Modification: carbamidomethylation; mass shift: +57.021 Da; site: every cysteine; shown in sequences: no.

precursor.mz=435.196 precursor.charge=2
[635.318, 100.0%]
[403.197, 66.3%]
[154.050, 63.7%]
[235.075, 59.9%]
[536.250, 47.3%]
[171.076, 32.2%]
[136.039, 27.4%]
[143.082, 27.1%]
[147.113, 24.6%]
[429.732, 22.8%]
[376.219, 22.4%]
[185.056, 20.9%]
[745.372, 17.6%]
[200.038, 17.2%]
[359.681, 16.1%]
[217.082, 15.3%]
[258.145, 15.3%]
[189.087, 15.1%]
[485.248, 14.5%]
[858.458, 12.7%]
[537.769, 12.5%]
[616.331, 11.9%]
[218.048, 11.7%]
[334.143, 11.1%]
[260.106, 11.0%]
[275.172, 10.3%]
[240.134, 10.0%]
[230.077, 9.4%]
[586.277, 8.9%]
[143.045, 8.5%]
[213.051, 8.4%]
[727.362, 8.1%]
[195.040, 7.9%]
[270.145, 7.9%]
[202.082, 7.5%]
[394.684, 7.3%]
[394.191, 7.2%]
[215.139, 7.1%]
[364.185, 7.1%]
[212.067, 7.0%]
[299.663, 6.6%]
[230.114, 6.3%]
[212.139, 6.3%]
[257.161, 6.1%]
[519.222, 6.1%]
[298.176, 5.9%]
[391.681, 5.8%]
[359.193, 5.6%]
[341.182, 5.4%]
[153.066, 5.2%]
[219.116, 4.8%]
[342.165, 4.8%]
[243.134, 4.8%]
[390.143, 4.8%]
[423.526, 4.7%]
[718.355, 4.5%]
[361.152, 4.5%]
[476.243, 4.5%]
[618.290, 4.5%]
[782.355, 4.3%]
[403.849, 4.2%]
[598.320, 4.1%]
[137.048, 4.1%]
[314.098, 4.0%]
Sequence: SM(ox)VCTQK [secure, 99%]
Calculated monoisotopic mass: 868.3783 Da
Bonds covered: 6 of 6
Taxon: Homo sapiens
Neutral mass: 868.377 Da
Order not shown by the fragments: none
Explained peaks:
* 147.113 = y1+
* 171.076 = b2-CH4SO+
* 235.075 = b2+
* 257.161 = y2-H2O+
* 258.145 = y2-NH3+
* 270.145 = b3-CH4SO+
* 275.172 = y2+
* 334.143 = b3+
* 359.193 = y3-NH3+
* 359.681 = y6-CH4SO++
* 361.152 = int. VCT
* 376.219 = y3+
* 390.143 = int. CTQ
* 391.681 = y6++
* 403.197 = precursor-CH4SO++
* 519.222 = y4-NH3+
* 536.250 = y4+
* 618.290 = y5-NH3+
* 635.318 = y5+
* 718.355 = y6-CH4SO+
* 782.355 = y6+

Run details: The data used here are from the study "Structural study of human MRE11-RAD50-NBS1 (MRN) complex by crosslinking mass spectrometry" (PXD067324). The biological source of the sample is Homo sapiens. Conditions of this sample: material: purified recombinant MRN complex with ATM and DNA; strain: Expi293F (expression host); treatment: BS3 crosslinking with 80 bp dsDNA, ATP and ATM; extract: in-gel trypsin digest. The protein sample was treated with trypsin for digestion. The mass spectrometer used for acquisition was Orbitrap Exploris 480. Processing: isotope clusters collapsed and converted to charge 1; other peaks left as measured.